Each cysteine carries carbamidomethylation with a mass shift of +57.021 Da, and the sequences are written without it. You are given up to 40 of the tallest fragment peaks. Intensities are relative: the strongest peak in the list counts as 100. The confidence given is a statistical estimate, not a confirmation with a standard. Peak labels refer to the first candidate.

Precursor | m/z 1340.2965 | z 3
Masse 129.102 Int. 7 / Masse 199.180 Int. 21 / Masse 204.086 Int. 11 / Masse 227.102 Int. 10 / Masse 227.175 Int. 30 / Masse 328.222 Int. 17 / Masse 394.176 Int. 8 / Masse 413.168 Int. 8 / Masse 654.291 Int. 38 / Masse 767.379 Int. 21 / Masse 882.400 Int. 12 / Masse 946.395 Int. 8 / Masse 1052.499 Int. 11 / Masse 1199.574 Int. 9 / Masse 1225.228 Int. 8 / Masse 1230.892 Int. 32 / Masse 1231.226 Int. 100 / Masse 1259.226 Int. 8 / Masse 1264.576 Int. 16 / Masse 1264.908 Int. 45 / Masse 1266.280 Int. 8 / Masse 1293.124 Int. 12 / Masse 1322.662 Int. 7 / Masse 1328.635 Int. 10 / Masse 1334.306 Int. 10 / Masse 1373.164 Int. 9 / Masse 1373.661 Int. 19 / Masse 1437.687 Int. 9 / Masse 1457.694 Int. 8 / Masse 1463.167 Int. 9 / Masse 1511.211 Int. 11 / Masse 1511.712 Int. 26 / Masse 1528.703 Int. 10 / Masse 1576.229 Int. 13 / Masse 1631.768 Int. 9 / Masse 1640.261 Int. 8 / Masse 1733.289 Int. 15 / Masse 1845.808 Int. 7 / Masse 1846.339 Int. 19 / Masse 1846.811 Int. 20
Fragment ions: y3 = 394.176, y5 = 654.291, y6 = 767.379, y7 = 882.400, y9 = 1052.499, y10 = 1199.574, y11 = 1328.635, y13 = 1528.703, y22 2+ = 1293.124, y23 2+ = 1373.164, y24 2+ = 1437.687, y25 2+ = 1511.211, y31 2+ = 1845.808, y31 3+ = 1230.892, y32 3+ = 1264.576, b2 = 227.175, b3 = 328.222, y1-H2O = 129.102, a2 = 199.180, prec-NH3 3+ = 1334.306, internal PEGE = 413.168, y31 3+ 13C = 1231.226, y32 3+ 13C = 1264.908, y23 2+ 13C = 1373.661, y25 2+ 13C = 1511.712
Best candidate: LITPEGEQEFECPDDVFILEKAEEFGIDLPYSCK at M+1
ID confidence: tentative
Other candidates: LITPEGEQ[Deamidated]EFECPDDVFILEKAEEFGIDLPYSCK - speculative

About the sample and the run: Recorded for this sample: material: tempeh; extract: SDS lysate, S-Trap tryptic peptides. The enzyme used for digestion was trypsin. Fragmentation by HCD; spectra measured on Orbitrap Exploris 480.